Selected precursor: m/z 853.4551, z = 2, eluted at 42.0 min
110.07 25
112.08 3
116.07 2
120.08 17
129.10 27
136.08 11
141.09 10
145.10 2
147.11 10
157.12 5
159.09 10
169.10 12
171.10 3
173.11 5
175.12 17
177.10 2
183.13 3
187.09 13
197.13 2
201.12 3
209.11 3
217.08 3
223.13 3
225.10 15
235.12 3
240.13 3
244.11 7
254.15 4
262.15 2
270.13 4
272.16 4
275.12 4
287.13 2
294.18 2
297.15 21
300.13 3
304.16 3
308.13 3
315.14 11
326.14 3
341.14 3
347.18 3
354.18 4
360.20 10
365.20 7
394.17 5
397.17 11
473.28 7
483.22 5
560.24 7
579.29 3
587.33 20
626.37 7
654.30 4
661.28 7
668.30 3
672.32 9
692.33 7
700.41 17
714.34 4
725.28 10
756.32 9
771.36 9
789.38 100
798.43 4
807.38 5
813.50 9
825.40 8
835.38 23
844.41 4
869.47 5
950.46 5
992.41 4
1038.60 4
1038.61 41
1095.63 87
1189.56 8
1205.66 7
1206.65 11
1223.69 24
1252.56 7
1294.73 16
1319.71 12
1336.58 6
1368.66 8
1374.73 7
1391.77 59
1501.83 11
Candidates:
- ADQPAQGPQLLNLGQR, probability 99%
Mods: none
Molecular formula: C72H120N24O24
Bond coverage: 11 of 15
Neutral mass: 1704.896 Da
Order taken from the database: A1-Q3, P8-Q9, G14-Q15
Labelled peaks: 175.12 (y1); 287.13 (a3); 315.14 (b3); 354.18 (int. PAQG); 360.20 (y3); 394.17 (b4-H2O); 473.28 (y4); 483.22 (b5); 579.29 (int. PAQGPQ); 587.33 (y5); 668.30 (b7); 700.41 (y6); 813.50 (y7); 1038.61 (y9); 1095.63 (y10); 1206.65 (y11-NH3); 1223.69 (y11); 1294.73 (y12); 1374.73 (y13-NH3); 1391.77 (y13)

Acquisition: The analysed material came from Acipenser baerii. Conditions of this sample: material: seminal plasma; treatment: LH-RH injection. Protein digestion was performed with trypsin. The spectra were recorded on Orbitrap Exploris 480.